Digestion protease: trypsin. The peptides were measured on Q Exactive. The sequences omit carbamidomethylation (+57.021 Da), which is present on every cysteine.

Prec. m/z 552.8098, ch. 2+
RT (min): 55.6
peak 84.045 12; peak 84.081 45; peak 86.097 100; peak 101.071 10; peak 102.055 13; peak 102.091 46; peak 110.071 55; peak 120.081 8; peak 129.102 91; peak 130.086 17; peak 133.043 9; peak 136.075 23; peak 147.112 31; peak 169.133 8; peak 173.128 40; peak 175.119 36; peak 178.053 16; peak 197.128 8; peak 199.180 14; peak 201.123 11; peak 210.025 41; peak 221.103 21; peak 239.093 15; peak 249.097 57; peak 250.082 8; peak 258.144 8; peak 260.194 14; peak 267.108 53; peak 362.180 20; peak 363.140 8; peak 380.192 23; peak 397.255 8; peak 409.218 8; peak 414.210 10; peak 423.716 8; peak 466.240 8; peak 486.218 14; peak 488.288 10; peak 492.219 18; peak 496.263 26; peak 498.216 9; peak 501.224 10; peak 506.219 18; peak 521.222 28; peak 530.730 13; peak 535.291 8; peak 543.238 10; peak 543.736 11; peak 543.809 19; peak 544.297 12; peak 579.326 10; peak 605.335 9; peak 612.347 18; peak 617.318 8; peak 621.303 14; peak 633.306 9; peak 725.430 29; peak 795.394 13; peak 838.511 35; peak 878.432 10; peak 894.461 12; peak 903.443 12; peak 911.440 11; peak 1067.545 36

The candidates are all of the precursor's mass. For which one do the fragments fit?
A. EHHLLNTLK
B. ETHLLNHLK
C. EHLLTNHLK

C. Matching b and y ions: 5 for A, 4 for B and 9 for C.

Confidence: 0.99
Matched peaks:
  84.045 imm E-H2O
  84.081 imm K-NH3
  86.097 imm L/I
  102.055 a1
  110.071 imm H
  129.102 y1-H2O
  130.086 y1-NH3
  147.112 y1
  249.097 b2-H2O
  260.194 y2
  267.108 b2
  362.180 b3-H2O
  380.192 b3
  397.255 y3
  414.210 b7-H2O²⁺
  466.240 internal LTNH
  488.288 y8²⁺
  543.809 p-H2O²⁺
  544.297 p-NH3²⁺
  612.347 y5
  725.430 y6
  838.511 y7